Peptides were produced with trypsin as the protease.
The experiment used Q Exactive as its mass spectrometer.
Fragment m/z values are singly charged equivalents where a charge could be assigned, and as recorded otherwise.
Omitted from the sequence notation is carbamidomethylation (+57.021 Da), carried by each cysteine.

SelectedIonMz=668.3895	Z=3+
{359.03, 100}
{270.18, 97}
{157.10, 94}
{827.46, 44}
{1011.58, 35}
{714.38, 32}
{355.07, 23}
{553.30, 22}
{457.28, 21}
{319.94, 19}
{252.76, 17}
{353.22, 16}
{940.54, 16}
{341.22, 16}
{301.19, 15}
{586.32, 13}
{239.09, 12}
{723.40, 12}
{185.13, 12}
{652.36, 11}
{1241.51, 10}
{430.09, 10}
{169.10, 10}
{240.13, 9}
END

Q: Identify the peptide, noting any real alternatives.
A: (+43.01)-ILAPALAEAVALLQEGVGPK (strong)

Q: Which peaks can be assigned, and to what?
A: 157.10 b1 | 169.10 AP internal | 185.13 LA internal | 240.13 APA internal | 270.18 b2 | 301.19 y3 | 341.22 b3 | 353.22 LAPA internal | 457.28 y5 | 553.30 PALAEA internal | 586.32 y6 | 714.38 y7 | 827.46 y8 | 940.54 y9 | 1011.58 y10